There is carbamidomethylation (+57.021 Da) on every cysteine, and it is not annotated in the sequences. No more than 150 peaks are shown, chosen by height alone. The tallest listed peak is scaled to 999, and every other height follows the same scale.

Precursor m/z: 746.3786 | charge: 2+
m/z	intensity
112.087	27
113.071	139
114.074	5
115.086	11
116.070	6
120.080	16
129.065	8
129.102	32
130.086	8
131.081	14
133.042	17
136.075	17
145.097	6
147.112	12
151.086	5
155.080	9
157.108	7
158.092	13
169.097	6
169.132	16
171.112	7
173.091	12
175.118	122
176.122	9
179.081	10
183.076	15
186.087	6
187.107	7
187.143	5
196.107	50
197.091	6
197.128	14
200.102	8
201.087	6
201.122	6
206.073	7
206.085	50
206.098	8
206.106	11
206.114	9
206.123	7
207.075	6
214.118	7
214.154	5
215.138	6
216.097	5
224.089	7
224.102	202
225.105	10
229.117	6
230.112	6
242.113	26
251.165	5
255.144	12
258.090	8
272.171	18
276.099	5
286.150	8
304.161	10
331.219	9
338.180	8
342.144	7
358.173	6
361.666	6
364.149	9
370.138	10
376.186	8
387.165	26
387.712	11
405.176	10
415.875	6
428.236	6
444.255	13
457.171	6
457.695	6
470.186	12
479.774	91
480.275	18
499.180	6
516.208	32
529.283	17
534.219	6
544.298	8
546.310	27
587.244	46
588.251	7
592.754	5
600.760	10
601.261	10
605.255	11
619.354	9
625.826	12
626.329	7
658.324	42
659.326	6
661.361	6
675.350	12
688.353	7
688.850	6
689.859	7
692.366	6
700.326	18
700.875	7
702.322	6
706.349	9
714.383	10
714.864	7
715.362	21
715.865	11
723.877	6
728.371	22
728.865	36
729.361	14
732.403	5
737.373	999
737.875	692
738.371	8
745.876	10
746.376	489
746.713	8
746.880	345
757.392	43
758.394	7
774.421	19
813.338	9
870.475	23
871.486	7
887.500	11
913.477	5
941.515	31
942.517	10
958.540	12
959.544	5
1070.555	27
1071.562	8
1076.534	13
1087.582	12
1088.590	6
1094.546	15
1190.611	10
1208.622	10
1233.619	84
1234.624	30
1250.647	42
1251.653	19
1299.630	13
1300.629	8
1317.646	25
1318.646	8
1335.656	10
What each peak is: 737.373 p-H2O^2+, 737.875 p-H2O^2+ isotope, 746.376 p^2+, 746.880 p^2+ isotope, 224.102 b2-H2O, 175.118 y1, 479.774 y8^2+, 1233.619 y10-NH3, 587.244 b5-H2O, 757.392 y6-NH3, 1250.647 y10, 658.324 y5-NH3, 516.208 b4-H2O, 941.515 y8-NH3, 1234.624 y10-NH3 isotope, 546.310 y4, 1070.555 y9-NH3, 112.087 immonium R-NH3, 387.165 b3-H2O, 242.113 b2, 1317.646 b11, 870.475 y7-NH3, 774.421 y6, 1251.653 y10 isotope, 700.326 b6-H2O, 480.275 y8^2+ isotope, 136.075 immonium Y, 529.283 y4-NH3, 183.076 int. EA-H2O, 444.255 y7^2+, 158.092 y1-NH3, 1299.630 b11-H2O, 675.350 y5, 173.091 int. EA-CO, 1087.582 y9, 958.540 y8, 625.826 y10^2+, 387.712 y6^2+, 887.500 y7, 605.255 b5, 225.105 b2-H2O isotope, 405.176 b3, 942.517 y8-NH3 isotope, 176.122 y1 isotope, 331.219 y2, 364.149 int. YEA, 1300.629 b11-H2O isotope, 738.371 p-H2O^2+ 2nd isotope, 1318.646 b11 isotope, 544.298 y9^2+, 1071.562 y9-NH3 isotope, 626.329 y10^2+ isotope, 689.859 y11^2+, 214.118 a2, 588.251 b5-H2O isotope, 157.108 y1-H2O, 871.486 y7-NH3 isotope, 758.394 y6-NH3 isotope, 201.087 int. EA, 201.122 int. VE-CO, 659.326 y5-NH3 isotope, 534.219 b4, 1088.590 y9 isotope, 229.117 int. VE, 428.236 y3-NH3, 959.544 y8 isotope, 216.097 int. TN
Leading candidate: [+42.0106]-AQYEALVETNRR 0.80; alternatively something else 0.20

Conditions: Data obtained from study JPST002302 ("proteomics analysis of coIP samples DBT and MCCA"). Source organism: Mus musculus. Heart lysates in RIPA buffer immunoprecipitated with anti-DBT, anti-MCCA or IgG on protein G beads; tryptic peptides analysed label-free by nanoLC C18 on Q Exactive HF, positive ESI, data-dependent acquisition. Experimental condition: genotype: wild type; treatment: anti-MCCA antibody pull-down. Enzymatic digestion was performed using trypsin. Fragmentation | HCD.